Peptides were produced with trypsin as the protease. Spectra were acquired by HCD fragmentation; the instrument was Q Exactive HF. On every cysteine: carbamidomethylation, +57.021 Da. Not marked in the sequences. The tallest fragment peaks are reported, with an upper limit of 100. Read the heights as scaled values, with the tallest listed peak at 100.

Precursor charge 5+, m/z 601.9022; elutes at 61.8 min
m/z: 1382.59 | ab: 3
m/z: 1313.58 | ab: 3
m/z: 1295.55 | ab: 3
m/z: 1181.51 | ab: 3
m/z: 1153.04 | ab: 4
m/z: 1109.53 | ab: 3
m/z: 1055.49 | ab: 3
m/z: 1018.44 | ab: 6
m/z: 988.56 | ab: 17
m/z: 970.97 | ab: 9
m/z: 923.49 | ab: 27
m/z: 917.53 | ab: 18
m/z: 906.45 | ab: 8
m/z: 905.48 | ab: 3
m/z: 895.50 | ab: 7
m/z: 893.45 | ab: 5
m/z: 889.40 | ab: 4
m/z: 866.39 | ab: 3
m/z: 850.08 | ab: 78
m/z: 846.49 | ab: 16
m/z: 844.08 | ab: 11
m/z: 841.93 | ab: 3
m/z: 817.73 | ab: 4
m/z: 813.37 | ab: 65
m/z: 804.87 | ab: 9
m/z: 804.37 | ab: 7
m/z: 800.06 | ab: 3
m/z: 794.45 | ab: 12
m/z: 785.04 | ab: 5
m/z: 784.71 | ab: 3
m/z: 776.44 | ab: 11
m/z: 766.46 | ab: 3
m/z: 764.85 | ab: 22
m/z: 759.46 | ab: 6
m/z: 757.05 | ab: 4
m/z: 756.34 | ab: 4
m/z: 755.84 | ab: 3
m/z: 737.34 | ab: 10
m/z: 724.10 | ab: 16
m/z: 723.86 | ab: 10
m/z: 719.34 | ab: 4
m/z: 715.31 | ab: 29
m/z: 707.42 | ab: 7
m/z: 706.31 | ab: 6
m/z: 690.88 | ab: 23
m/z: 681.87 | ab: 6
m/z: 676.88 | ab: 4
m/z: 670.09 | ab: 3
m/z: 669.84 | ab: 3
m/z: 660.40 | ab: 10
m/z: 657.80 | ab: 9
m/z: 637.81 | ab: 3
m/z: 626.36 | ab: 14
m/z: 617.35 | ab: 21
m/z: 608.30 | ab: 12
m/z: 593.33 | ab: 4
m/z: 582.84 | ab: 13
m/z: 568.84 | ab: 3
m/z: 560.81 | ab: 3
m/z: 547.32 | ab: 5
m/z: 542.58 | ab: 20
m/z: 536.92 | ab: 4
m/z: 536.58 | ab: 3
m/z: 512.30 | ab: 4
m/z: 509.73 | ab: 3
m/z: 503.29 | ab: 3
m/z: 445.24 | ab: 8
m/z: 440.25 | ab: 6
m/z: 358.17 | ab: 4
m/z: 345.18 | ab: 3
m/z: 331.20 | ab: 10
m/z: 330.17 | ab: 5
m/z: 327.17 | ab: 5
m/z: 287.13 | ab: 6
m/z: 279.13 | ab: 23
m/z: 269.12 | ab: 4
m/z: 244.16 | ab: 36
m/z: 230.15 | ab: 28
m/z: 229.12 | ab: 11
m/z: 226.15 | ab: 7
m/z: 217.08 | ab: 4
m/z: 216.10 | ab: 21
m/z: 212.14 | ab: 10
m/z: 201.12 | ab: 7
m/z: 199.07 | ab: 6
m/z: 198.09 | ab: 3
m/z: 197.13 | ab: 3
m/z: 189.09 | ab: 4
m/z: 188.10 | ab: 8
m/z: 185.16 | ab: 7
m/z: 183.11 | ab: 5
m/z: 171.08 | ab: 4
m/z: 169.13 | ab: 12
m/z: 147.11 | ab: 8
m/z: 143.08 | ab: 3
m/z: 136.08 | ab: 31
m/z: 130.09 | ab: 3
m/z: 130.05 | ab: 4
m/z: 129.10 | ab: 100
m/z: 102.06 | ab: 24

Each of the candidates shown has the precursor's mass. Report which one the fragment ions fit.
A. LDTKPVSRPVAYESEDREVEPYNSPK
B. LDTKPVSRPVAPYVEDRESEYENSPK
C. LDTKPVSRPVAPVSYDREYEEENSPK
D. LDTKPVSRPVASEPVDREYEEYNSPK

D: LDTKPVSRPVASEPVDREYEEYNSPK. b and y ions matched: 13 for A, 14 for B, 11 for C and 23 for D.

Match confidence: 0.99
Peak annotations:
147.11	y1
244.16	y2
331.20	y3
445.24	y4
608.30	y5
737.34	y6
866.39	y7
657.80	y10^2
715.31	y11^2
764.85	y12^2
813.37	y13^2
542.58	y13^3
784.71	y20^3
817.73	y21^3
850.08	y22^3
229.12	b2
330.17	b3
547.32	b10^2
582.84	b11^2
626.36	b12^2
690.88	b13^2
757.05	b20^3
800.06	b21^3
129.10	y1-H2O
130.09	y1-NH3
226.15	y2-H2O
719.34	y6-H2O
706.31	y11-H2O^2
755.84	y12-H2O^2
756.34	y12-NH3^2
804.37	y13-H2O^2
804.87	y13-NH3^2
440.25	b4-H2O
617.35	b12-H2O^2
681.87	b13-H2O^2
201.12	a2
169.13	int PV-CO
189.09	int DT-CO
197.13	int PV
199.07	int DT-H2O
212.14	int TK-H2O
217.08	int DT
230.15	int TK
327.17	int DTK-H2O
345.18	int DTK
102.06	imm E
136.08	imm Y
785.04	y20^3 13C